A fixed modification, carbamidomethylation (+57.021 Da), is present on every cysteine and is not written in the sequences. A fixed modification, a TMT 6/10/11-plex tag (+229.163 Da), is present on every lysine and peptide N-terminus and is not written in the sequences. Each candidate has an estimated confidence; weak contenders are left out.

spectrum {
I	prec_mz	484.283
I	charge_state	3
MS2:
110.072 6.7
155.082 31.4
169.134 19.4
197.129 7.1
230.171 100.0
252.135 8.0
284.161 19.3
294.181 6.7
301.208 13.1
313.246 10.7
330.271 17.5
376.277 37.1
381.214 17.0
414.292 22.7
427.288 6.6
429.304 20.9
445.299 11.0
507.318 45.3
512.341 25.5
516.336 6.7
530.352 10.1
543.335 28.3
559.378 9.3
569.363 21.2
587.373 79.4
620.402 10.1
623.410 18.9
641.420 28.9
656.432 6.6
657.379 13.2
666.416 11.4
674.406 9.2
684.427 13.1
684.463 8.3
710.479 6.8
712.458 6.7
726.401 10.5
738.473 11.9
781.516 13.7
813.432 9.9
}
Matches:
1. ALENSSLMK (confidence 99%)
Modifications: only the fixed ones | Calculated monoisotopic mass: 1449.8267 Da | Explained intensity: 38% | Bond coverage: 7 of 8 | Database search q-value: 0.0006 | Protein: Proline dehydrogenase 1, mitochondrial (PRODH, O43272) | Location: 565-573 | Organism: Homo sapiens | Measured neutral mass: 1449.827 Da
Interpreted peaks: 230.171 -> tag ion; 301.208 -> b1; 376.277 -> y1; 414.292 -> b2; 507.318 -> y2; 543.335 -> b3; 620.402 -> y3; 657.379 -> b4; 726.401 -> b5-H2O; 813.432 -> b6-H2O

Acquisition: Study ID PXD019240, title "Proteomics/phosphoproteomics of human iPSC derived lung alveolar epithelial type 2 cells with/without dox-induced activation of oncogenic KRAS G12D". This one is from Homo sapiens. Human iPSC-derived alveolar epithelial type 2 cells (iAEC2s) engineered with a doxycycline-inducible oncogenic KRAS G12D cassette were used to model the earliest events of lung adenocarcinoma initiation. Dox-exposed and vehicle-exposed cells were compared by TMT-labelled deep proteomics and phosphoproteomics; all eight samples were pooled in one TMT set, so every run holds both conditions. Cleavage enzyme: trypsin. MS instrument: Q Exactive HF-X. These are deconvoluted peaks, so an ion of higher charge, the precursor included, can appear at its 1+ m/z.